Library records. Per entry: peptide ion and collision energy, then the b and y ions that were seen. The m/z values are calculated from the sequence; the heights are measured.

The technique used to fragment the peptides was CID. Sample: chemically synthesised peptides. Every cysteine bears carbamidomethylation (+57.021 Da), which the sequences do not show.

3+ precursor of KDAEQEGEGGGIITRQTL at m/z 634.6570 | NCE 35
[233.150 120] <y(2)>
[244.129 5] <b(2)>
[286.637 14] <b(5)++>
[315.166 17] <b(3)>
[361.208 70] <y(3)>
[366.224 414] <y(6)++>
[422.766 54] <y(7)++>
[444.191 65] <b(8)++>
[444.209 65] <b(4)>
[451.277 28] <y(8)++>
[472.701 29] <b(9)++>
[479.788 17] <y(9)++>
[501.212 47] <b(10)++>
[508.298 80] <y(10)++>
[517.309 311] <y(4)>
[529.723 117] <b(11)++>
[572.267 484] <b(5)>
[586.265 951] <b(12)++>
[601.330 112] <y(12)++>
[618.357 637] <y(5)>
[642.807 230] <b(13)++>
[693.331 602] <b(14)++>
[701.310 49] <b(6)>
[729.881 14] <y(14)++>
[731.441 999] <y(6)>
[758.332 21] <b(7)>
[771.381 547] <b(15)++>
[829.921 52] <y(16)++>
[835.411 903] <b(16)++>
[844.525 46] <y(7)>
[885.935 936] <b(17)++>
[887.374 368] <b(8)>
[887.434 368] <y(17)++>
[901.547 48] <y(8)>
[944.396 41] <b(9)>
[958.568 15] <y(9)>
[1001.417 47] <b(10)>
[1015.589 13] <y(10)>
[1058.438 131] <b(11)>
[1171.523 269] <b(12)>
[1284.607 12] <b(13)>

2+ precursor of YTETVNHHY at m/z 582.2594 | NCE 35
[182.081 29] <y(1)>
[265.118 250] <b(2)>
[319.140 228] <y(2)>
[335.159 6] <y(5)++>
[385.683 48] <y(6)++>
[394.161 50] <b(3)>
[450.204 523] <y(7)++>
[456.199 152] <y(3)>
[491.723 520] <b(8)++>
[495.209 98] <b(4)>
[500.728 999] <y(8)++>
[570.242 475] <y(4)>
[594.277 20] <b(5)>
[669.310 344] <y(5)>
[708.320 18] <b(6)>
[770.358 666] <y(6)>
[845.379 67] <b(7)>
[899.401 765] <y(7)>
[982.438 112] <b(8)>
[1000.448 113] <y(8)>

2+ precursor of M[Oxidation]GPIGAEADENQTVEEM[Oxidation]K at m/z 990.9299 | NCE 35
[294.148 28] <y(2)>
[302.117 25] <b(3)>
[415.201 53] <b(4)>
[423.191 110] <y(3)>
[472.222 79] <b(5)>
[543.260 180] <b(6)>
[552.233 855] <y(4)>
[651.302 244] <y(5)>
[655.282 7] <y(11)++>
[672.302 194] <b(7)>
[743.339 162] <b(8)>
[752.349 482] <y(6)>
[755.322 10] <y(13)++>
[783.833 41] <y(14)++>
[840.375 78] <y(15)++>
[858.366 404] <b(9)>
[880.408 191] <y(7)>
[888.901 776] <y(16)++>
[994.451 52] <y(8)>
[1101.452 98] <b(11)>
[1123.494 568] <y(9)>
[1229.510 244] <b(12)>
[1238.521 661] <y(10)>
[1309.558 910] <y(11)>
[1330.558 131] <b(13)>
[1429.626 517] <b(14)>
[1438.600 699] <y(12)>
[1509.637 319] <y(13)>
[1558.669 252] <b(15)>
[1566.659 999] <y(14)>
[1679.743 34] <y(15)>
[1687.712 217] <b(16)>
[1776.796 14] <y(16)>
[1834.747 72] <b(17)>

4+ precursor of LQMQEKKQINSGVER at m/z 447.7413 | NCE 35
[175.119 14] <y(1)>
[202.119 6] <y(3)++>
[230.629 5] <y(4)++>
[242.150 77] <b(2)>
[274.145 11] <y(5)++>
[296.165 2] <b(7)+++>
[304.162 50] <y(2)>
[331.167 6] <y(6)++>
[338.852 5] <b(8)+++>
[373.190 6] <b(3)>
[376.546 3] <b(9)+++>
[387.709 10] <y(7)++>
[403.230 53] <y(3)>
[414.561 21] <b(10)+++>
[429.905 45] <y(11)+++>
[443.571 1] <b(11)+++>
[443.744 1] <b(7)++>
[460.251 46] <y(4)>
[462.578 12] <b(12)+++>
[472.592 15] <y(12)+++>
[501.249 9] <b(4)>
[507.774 8] <b(8)++>
[515.786 6] <y(9)++>
[516.272 999] <y(13)+++>
[538.615 8] <b(14)+++>
[547.283 124] <y(5)>
[558.958 417] <y(14)+++>
[564.316 19] <b(9)++>
[579.833 11] <y(10)++>
[621.337 24] <b(10)++>
[630.292 3] <b(5)>
[644.354 25] <y(11)++>
[661.326 10] <y(6)>
[664.853 5] <b(11)++>
[693.364 24] <b(12)++>
[708.384 4] <y(12)++>
[742.898 6] <b(13)++>
[758.387 4] <b(6)>
[773.904 1] <y(13)++>
[774.410 3] <y(7)>
[886.482 1] <b(7)>
[1014.540 1] <b(8)>
[1158.659 1] <y(10)>

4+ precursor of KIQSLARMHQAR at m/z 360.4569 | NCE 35
[171.096 35] <y(4)+++>
[175.119 234] <y(1)>
[187.611 107] <y(3)++>
[229.142 44] <b(4)++>
[242.186 87] <b(2)>
[246.156 221] <y(2)>
[256.140 32] <y(4)++>
[266.810 21] <y(6)+++>
[290.489 75] <y(7)+++>
[321.203 57] <b(6)++>
[321.661 57] <y(5)++>
[328.184 155] <y(8)+++>
[355.871 13] <b(9)+++>
[357.194 5] <y(9)+++>
[370.245 41] <b(3)>
[374.215 277] <y(3)>
[399.253 115] <b(7)++>
[399.880 411] <y(10)+++>
[422.236 111] <b(11)+++>
[435.230 452] <y(7)++>
[437.575 999] <y(11)+++>
[457.277 143] <b(4)>
[464.773 62] <b(8)++>
[491.772 134] <y(8)++>
[511.274 97] <y(4)>
[533.303 180] <b(9)++>
[535.288 486] <y(9)++>
[570.361 28] <b(5)>
[597.332 5] <b(10)++>
[599.317 118] <y(10)++>
[641.398 2] <b(6)>
[642.314 5] <y(5)>
[797.499 2] <b(7)>
[928.540 1] <b(8)>